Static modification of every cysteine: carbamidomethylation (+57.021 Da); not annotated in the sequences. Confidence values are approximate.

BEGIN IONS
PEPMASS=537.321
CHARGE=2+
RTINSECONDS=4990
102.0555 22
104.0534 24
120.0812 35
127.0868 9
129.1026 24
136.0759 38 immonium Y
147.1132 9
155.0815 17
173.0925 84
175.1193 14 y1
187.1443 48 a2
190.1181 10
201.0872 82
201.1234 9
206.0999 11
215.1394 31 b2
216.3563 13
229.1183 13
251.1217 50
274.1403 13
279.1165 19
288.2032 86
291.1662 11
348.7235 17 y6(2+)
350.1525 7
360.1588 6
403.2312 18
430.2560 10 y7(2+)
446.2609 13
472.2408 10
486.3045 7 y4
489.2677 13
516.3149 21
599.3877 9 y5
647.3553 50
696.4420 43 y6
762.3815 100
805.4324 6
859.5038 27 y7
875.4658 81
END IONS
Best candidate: TIYPLTLPR (confident)
Elemental formula: C51H84N12O13 | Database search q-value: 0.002 | Measured neutral mass: 1072.627 Da | Stretches of unproven order: T1-I2, T6-P8

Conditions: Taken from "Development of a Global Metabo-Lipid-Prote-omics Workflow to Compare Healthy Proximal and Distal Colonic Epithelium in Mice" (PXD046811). Sample species: Mus musculus. The sample: genotype: wild type; health: healthy. Protease used: trypsin. Setup: Q Exactive HF-X, HCD.